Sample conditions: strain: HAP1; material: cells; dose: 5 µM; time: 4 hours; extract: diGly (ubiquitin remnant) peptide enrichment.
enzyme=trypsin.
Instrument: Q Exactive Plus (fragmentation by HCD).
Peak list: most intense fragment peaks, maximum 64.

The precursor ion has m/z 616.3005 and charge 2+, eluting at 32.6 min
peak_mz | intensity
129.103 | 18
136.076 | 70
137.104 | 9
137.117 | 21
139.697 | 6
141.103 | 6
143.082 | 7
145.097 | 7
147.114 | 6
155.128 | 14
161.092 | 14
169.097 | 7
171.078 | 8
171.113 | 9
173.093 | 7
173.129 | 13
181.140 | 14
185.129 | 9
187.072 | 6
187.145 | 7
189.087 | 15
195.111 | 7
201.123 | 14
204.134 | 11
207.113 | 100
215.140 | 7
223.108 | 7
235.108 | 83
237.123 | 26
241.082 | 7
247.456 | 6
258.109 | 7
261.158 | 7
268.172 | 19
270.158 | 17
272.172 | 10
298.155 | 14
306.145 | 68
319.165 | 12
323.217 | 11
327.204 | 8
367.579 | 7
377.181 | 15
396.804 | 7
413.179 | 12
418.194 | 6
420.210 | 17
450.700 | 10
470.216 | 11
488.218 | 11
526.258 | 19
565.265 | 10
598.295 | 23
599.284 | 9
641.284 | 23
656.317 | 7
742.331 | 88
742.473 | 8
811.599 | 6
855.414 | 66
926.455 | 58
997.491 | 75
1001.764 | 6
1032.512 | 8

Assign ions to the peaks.
207.113 a2, 742.331 y6, 235.108 b2, 997.491 y9, 136.076 immonium Y, 306.145 b3, 855.414 y7, 926.455 y8, 641.284 y5, 526.258 y4, 268.172 y2, 377.181 b4, 181.140 y1, 185.129 AL internal, 215.140 LT internal, 143.082 AA internal, 187.145 LT-CO internal

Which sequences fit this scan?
{"AYAALTDEESR(+6.02)": "firm, 99%"}

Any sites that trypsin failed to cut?
None present.